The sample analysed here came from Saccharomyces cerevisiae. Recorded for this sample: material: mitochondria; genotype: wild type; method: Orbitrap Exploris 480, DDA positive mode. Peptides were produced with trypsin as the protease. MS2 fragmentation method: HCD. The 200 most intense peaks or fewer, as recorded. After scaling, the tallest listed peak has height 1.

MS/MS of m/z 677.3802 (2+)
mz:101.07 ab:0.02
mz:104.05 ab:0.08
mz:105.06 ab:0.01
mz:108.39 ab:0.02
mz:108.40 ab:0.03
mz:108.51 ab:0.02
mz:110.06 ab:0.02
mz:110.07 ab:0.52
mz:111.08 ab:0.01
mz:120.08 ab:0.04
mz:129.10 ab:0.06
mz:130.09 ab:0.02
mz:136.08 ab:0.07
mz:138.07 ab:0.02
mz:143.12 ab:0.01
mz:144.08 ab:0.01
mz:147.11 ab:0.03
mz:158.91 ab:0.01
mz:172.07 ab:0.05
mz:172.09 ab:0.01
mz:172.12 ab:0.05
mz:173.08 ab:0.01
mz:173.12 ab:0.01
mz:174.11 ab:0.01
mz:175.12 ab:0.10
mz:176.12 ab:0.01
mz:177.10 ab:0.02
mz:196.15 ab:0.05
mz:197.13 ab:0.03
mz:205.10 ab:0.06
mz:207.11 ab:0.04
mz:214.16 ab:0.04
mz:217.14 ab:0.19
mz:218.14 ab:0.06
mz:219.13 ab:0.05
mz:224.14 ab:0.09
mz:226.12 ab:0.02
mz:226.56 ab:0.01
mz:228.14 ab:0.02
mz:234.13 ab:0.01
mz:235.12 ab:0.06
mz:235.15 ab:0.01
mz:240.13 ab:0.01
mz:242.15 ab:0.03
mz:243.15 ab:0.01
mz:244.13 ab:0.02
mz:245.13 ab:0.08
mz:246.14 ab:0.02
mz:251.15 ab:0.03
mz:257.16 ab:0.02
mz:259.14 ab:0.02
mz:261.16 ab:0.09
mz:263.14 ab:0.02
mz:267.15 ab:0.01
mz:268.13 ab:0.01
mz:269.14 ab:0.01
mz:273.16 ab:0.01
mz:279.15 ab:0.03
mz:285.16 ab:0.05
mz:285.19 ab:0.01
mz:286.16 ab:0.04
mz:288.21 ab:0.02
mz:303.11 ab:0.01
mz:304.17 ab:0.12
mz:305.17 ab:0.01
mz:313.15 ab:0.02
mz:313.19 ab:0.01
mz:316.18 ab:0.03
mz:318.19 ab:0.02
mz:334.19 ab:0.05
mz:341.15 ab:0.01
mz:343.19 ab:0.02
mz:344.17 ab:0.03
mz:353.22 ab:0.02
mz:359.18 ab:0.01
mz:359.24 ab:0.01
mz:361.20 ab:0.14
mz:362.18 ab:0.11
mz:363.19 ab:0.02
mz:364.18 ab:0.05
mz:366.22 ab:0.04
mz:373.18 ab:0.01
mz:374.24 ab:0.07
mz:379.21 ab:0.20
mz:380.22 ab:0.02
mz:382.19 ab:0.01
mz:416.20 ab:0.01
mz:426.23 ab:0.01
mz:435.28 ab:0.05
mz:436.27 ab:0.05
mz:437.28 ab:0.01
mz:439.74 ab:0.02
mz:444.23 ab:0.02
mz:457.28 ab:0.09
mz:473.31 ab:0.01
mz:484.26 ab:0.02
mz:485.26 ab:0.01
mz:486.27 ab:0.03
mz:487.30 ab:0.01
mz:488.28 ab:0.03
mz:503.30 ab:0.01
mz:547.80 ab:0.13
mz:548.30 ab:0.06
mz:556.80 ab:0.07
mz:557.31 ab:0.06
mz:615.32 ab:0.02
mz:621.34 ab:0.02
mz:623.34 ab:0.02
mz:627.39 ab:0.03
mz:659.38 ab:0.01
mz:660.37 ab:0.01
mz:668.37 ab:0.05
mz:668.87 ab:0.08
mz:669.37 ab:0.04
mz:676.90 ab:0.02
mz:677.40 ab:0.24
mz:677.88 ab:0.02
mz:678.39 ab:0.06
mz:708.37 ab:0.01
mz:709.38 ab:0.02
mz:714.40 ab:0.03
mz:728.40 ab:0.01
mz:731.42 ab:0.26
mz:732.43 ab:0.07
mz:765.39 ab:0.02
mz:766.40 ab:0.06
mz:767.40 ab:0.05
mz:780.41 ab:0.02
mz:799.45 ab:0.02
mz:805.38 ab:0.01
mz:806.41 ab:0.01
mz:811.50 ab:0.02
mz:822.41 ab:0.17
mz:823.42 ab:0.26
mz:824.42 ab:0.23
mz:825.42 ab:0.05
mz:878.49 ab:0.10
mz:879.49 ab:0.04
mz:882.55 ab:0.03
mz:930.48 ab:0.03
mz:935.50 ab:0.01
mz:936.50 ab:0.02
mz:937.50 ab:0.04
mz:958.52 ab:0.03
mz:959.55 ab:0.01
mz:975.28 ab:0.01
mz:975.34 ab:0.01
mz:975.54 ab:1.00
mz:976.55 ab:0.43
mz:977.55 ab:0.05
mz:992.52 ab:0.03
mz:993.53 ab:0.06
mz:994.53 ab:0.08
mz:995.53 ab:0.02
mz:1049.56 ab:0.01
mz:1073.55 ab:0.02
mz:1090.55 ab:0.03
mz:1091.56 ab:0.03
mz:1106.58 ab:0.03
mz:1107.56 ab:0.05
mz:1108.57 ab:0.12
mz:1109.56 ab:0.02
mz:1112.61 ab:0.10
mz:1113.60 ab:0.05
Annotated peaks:
y1 +R: 175.12
y2 +L: 288.21
y4 +AQ: 487.30
y6 +PF: 731.42
y6^2: 366.22
y7 +F: 878.49
y7^2: 439.74
y8 +P: 975.54
y8^2: 488.28
y9 +H: 1112.61
y9^2: 556.80
b2 +QL: 242.15
b3 +H: 379.21
y6-NH3: 714.40
y8-NH3: 958.52
b2-H2O: 224.14
b3-H2O: 361.20
b3-NH3: 362.18
a1: 101.07
a2: 214.16
parent-H2O^2: 668.37
parent-NH3^2: 668.87
int HP: 235.12
int PF: 245.13
int LH: 251.15
int HPF: 382.19
int PFAQL: 557.31
immonium H: 110.07
immonium F: 120.08
immonium H+i: 111.08
y1+i: 176.12
int PF+i: 246.14
b3-NH3+i: 363.19
b3+i: 380.22
parent-NH3^2+i: 669.37
y6+i: 732.43
y7+i: 879.49
y8+i: 976.55
y8+2i: 977.55
Likeliest peptide: QLHPFPFAQLR (confident, 99%)
Modifications: none
Chemical formula: C65H96N18O14
Precursor mass error: +7.8 ppm
Intensity explained: 47%
Bond coverage: 7 of 10
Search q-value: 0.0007
Source protein: 2-oxoglutarate dehydrogenase, mitochondrial (KGD1, P20967)
Taxon: Saccharomyces cerevisiae
Precursor neutral mass: 1352.746 Da
Peptide ends: one end was not made by the enzyme
Residues the ladder does not order: Q1-L2, P6-F7, A8-Q9